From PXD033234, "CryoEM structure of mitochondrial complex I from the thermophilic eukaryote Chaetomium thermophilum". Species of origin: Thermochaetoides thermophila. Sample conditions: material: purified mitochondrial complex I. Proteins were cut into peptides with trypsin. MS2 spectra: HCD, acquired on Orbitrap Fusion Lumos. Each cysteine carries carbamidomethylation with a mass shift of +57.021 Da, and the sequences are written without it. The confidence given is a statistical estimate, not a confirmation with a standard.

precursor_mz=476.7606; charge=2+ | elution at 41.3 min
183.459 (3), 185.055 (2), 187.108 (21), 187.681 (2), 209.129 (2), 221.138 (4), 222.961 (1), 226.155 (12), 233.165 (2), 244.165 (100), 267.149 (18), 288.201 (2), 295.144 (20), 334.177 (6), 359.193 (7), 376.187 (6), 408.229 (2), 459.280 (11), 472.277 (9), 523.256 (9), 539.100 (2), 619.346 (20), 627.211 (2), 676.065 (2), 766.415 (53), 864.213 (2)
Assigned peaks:
244.165: y2 +PK
359.193: y3 +D
472.277: y4 +I
619.346: y5 +F
766.415: y6 +F
187.108: b2 +SV
334.177: b3 +F
226.155: y2-18
267.149: int(FF-28)
295.144: int(FF)
376.187: int(FID)
408.229: int(FFI)
523.256: int(FFID)
Peptide: SVFFIDPK - 0.99
Chemical formula: C47H69N9O12
Theoretical neutral mass: 951.5066 Da
Matched intensity: 89%
Bonds covered: 5 of 7
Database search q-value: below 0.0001
From protein: Putative mitochondrial peroxiredoxin prx1 protein (CTHT_0047710, G0SAT5)
Position in protein: 137-144
Measured neutral mass: 951.507 Da